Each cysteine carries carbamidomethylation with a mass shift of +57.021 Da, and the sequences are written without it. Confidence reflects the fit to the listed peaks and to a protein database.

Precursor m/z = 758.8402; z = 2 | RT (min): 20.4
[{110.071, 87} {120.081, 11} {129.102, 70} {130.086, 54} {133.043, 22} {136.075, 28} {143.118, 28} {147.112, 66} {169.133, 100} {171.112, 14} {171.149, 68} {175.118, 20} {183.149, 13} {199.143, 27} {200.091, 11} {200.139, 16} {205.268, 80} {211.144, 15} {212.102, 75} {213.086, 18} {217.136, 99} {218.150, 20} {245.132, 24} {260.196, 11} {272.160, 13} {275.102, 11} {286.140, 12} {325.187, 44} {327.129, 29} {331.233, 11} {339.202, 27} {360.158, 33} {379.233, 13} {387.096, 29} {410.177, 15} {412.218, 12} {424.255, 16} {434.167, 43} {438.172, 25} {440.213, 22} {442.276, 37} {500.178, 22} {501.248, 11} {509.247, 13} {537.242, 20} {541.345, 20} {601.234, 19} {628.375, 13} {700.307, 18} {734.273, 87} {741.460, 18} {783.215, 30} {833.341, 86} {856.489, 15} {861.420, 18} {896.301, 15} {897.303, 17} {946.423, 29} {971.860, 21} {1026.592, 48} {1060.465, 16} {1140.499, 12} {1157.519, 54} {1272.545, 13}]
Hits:
1. IMDPNIVGNEHYD (prob. 0.99)
Formula: C65H97N17O23S | Mass error: -0.4 ppm | Backbone bonds with an ion: 7 of 12 | Peptide ends: one end was not made by the enzyme
Peak annotations:
110.07	immonium H
136.08	immonium Y
217.14	a2
245.13	b2
325.19	int PNI
327.13	int DPN
360.16	b3
424.26	int PNIV
434.17	y3
438.17	int GNEH
440.21	int DPNI
734.27	y6
833.34	y7
946.42	y8
1060.47	y9
1140.50	y10-NH3
1157.52	y10
1272.55	y11

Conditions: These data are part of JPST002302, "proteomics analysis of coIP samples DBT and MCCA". The material is from Mus musculus. The proteins were cleaved with trypsin. Acquisition details: instrument Q Exactive, fragmentation HCD.